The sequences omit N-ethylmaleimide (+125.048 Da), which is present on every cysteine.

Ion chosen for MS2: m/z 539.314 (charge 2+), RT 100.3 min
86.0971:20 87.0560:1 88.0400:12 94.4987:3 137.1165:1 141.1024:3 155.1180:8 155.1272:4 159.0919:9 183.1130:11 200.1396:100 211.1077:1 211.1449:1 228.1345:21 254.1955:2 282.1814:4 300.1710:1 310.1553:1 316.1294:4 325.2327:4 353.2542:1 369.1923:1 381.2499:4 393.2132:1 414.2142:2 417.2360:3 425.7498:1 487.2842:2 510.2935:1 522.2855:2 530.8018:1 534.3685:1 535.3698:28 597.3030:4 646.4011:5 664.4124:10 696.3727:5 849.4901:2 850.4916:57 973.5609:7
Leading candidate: NIWEPLAVK[+8.0142]
Confidence in the match: confident, 99%
Mods: a heavy SILAC label on K9
Chemical formula: C45[13C]6H80N10[15N]2O13
Cleavages seen: 6 of 8
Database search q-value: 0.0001
Source protein: T-complex protein 1 subunit gamma (CCT3, P48605)
Neutral mass: 1076.613 Da
Residues whose order the peaks leave open: N1-I2, P5-L6
Assignments: 155.1272 y1+; 254.1955 y2+; 325.2327 y3+; 535.3698 y5+; 664.4124 y6+; 850.4916 y7+; 425.7498 y7++; 228.1345 b2+; 414.2142 b3+; 137.1165 y1-H2O+; 646.4011 y6-H2O+; 417.2360 y7-NH3++; 211.1077 b2-NH3+; 87.0560 a1+; 200.1396 a2+; 530.8018 precursor-NH3++; 211.1449 int(PL); 282.1814 int(PLA); 300.1710 int(IW); 316.1294 int(WE); 381.2499 int(PLAV); 86.0971 imm. L/I; 159.0919 imm. W

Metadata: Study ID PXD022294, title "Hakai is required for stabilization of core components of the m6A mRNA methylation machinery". Derived from Drosophila melanogaster. Sample details: strain: S2R+; material: cells; silac mix: Hakai knockdown (heavy) vs lacZ control knockdown (light), forward. The proteins had been digested by trypsin. MS instrument: Q Exactive Plus | fragmentation: HCD.